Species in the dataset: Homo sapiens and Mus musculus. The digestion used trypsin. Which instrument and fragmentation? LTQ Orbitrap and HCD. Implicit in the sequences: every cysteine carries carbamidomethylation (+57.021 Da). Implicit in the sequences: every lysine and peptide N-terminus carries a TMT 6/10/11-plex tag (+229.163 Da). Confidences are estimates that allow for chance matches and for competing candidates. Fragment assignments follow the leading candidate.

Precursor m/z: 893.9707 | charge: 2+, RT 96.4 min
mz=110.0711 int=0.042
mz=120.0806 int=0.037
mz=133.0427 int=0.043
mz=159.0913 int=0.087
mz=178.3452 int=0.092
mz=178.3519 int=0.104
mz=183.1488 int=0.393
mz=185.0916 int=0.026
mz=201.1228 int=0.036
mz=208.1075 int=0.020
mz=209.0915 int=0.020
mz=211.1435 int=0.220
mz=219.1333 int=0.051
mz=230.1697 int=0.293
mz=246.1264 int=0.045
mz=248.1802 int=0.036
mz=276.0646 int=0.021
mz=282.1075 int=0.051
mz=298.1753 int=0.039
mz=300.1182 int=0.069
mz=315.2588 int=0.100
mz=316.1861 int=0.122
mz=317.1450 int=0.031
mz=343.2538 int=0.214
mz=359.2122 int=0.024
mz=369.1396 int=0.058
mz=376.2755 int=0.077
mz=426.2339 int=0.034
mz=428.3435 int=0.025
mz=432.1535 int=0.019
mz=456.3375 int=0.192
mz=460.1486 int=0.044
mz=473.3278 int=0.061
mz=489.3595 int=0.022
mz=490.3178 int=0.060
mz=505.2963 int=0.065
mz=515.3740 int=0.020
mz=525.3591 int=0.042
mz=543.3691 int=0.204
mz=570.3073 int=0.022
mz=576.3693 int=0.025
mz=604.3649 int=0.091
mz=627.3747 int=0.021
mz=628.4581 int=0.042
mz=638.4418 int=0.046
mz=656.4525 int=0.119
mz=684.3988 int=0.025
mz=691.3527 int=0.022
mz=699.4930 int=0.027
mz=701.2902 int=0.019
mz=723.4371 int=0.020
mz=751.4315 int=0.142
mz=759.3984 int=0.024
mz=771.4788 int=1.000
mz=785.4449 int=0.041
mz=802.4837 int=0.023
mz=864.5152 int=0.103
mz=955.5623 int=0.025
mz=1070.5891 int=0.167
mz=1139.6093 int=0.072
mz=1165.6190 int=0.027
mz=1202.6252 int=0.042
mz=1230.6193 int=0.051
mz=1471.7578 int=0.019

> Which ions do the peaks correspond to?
[(219.1333, "y2 +LS"), (316.1861, "y3 +P"), (343.2538, "b1 +I"), (456.3375, "b2 +I"), (543.3691, "b3 +S"), (656.4525, "b4 +L"), (771.4788, "b5 +D"), (955.5623, "b7 +PS"), (1070.5891, "b8 +D"), (1230.6193, "b9 +C"), (1471.7578, "b11 +LQ"), (201.1228, "y2-H2O"), (298.1753, "y3-H2O"), (426.2339, "y4-H2O"), (525.3591, "b3-H2O"), (638.4418, "b4-H2O"), (315.2588, "a1"), (428.3435, "a2"), (515.3740, "a3"), (628.4581, "a4"), (1202.6252, "a9"), (183.1488, "internal PL-CO"), (185.0916, "internal PS"), (211.1435, "internal PL"), (276.0646, "internal DC"), (282.1075, "internal DPS-H2O"), (300.1182, "internal DPS"), (460.1486, "internal PSDC"), (701.2902, "internal PSDCLQ"), (133.0427, "C(cam) immonium"), (230.1697, "cleaved tag")]

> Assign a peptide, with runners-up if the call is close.
IISLDPSDCLQPLS, probability 0.99